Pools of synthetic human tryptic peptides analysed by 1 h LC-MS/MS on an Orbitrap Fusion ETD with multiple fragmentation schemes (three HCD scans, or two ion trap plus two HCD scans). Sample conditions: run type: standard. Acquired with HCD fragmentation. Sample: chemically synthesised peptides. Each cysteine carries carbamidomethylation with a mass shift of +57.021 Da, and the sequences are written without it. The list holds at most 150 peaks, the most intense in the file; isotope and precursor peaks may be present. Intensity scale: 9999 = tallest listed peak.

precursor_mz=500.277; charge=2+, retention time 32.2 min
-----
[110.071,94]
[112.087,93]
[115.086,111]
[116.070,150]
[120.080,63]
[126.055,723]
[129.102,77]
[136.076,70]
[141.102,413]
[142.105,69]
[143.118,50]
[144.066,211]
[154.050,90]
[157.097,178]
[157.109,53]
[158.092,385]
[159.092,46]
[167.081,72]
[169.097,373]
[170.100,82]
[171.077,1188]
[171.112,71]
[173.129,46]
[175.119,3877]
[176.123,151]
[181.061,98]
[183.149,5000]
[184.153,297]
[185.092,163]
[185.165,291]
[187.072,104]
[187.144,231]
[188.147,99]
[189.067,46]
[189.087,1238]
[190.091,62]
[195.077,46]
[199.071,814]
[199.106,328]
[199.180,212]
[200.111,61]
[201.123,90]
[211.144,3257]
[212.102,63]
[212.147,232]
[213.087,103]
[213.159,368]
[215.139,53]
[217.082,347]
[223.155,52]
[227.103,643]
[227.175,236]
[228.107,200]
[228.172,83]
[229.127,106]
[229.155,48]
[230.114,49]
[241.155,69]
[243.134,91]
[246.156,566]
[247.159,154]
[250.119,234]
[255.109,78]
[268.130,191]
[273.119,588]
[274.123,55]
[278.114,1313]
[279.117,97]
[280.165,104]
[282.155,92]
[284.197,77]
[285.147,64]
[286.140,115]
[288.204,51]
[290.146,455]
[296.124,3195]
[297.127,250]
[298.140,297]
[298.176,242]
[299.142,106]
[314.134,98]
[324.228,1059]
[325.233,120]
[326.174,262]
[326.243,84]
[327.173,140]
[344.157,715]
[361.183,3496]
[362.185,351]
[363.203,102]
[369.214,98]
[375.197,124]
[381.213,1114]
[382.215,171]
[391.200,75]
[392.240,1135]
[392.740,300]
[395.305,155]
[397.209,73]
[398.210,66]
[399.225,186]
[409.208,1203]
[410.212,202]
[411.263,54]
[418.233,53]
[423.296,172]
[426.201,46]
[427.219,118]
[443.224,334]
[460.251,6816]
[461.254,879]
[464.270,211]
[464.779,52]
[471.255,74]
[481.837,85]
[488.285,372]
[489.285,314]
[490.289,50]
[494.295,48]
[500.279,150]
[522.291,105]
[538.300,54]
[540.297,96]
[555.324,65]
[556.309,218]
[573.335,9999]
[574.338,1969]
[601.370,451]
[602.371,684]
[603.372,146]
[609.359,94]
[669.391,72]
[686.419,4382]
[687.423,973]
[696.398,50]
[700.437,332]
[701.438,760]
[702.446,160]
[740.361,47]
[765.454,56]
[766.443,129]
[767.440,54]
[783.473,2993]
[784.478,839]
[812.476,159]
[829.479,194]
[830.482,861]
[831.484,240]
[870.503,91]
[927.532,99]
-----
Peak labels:
| m/z | ion |
|---|---|
| 175.119 | y1 +R |
| 290.146 | y2 +D |
| 361.183 | y3 +A |
| 460.251 | y4 +V |
| 573.335 | y5 +L |
| 686.419 | y6 +L |
| 783.473 | y7 +P |
| 392.240 | y7²⁺ |
| 870.503 | y8 +S |
| 217.082 | b2 +ES |
| 314.134 | b3 +P |
| 427.219 | b4 +L |
| 540.297 | b5 +L |
| 157.109 | y1-H2O |
| 158.092 | y1-NH3 |
| 273.119 | y2-NH3 |
| 344.157 | y3-NH3 |
| 443.224 | y4-NH3 |
| 555.324 | y5-H2O |
| 556.309 | y5-NH3 |
| 669.391 | y6-NH3 |
| 765.454 | y7-H2O |
| 766.443 | y7-NH3 |
| 199.071 | b2-H2O |
| 296.124 | b3-H2O |
| 409.208 | b4-H2O |
| 522.291 | b5-H2O |
| 189.087 | a2 |
| 286.140 | a3 |
| 399.225 | a4 |
| 500.279 | precursor²⁺ |
| 143.118 | internal VA-CO |
| 157.097 | internal SP-CO |
| 167.081 | internal SP-H2O |
| 171.112 | internal VA |
| 183.149 | internal PL-CO |
| 185.092 | internal SP |
| 185.165 | internal LV-CO |
| 187.072 | internal AD |
| 199.180 | internal LL-CO |
| 211.144 | internal PL |
| 213.159 | internal LV |
| 227.175 | internal LL |
| 280.165 | internal SPL-H2O |
| 284.197 | internal LVA |
| 298.176 | internal SPL |
| 324.228 | internal PLL |
| 326.243 | internal LLV |
| 411.263 | internal SPLL |
| 423.296 | internal PLLV |
| 609.359 | internal PLLVAD |
| 112.087 | imm(R-NH3) |
| 176.123 | y1 M+1 |
| 184.153 | internal PL-CO M+1 |
| 190.091 | a2 M+1 |
| 212.147 | internal PL M+1 |
| 274.123 | y2-NH3 M+1 |
| 297.127 | b3-H2O M+1 |
| 325.233 | internal PLL M+1 |
| 362.185 | y3 M+1 |
| 392.740 | y7²⁺ M+1 |
| 410.212 | b4-H2O M+1 |
| 461.254 | y4 M+1 |
| 574.338 | y5 M+1 |
| 687.423 | y6 M+1 |
| 767.440 | y7-NH3 M+1 |
| 784.478 | y7 M+1 |
Rank 1: ESPLLVADR
Match probability: 0.99
Calculated monoisotopic mass: 998.5397 Da | Explained intensity: 78% | Bond coverage: 8 of 8 | Precursor neutral mass: 998.539 Da | Order not shown by the fragments: none